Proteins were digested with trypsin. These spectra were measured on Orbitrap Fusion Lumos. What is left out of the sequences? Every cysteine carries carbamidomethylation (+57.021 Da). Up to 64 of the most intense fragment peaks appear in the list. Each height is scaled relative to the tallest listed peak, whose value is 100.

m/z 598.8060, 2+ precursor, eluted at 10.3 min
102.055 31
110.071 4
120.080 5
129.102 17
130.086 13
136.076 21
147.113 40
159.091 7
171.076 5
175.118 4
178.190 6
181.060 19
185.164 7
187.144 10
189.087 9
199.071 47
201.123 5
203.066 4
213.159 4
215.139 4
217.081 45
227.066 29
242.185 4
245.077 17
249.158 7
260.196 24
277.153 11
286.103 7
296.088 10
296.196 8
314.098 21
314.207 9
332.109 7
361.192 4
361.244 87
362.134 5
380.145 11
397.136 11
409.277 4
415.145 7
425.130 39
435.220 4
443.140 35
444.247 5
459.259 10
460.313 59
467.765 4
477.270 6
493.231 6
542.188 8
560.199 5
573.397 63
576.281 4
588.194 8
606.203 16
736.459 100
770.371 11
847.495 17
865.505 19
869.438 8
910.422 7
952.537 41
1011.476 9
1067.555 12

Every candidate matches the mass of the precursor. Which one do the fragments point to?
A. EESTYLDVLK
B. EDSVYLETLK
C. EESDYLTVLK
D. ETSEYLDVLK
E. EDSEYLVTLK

Candidate E: EDSEYLVTLK.

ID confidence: 99%
Peak identities: a1 102.055; y1-H2O 129.102; y1-NH3 130.086; imm Y 136.076; y1 147.113; int(LV-CO) 185.164; int(TL-CO) 187.144; int(VT) 201.123; int(DS) 203.066; int(LV) 213.159; int(TL) 215.139; a2 217.081; b2-H2O 227.066; y2-H2O 242.185; b2 245.077; int(YL-CO) 249.158; y2 260.196; int(YL) 277.153; int(LVT-H2O) 296.196; b3-H2O 314.098; int(LVT) 314.207; b3 332.109; y3 361.244; int(SEY-H2O) 362.134; int(SEY) 380.145; b4-H2O 443.140; y4 460.313; y8-H2O(2+) 467.765; int(YLVT) 477.270; int(SEYL) 493.231; y5 573.397; b5-H2O 606.203; y6 736.459; y7-H2O 847.495; y7 865.505; y8 952.537; y9 1067.555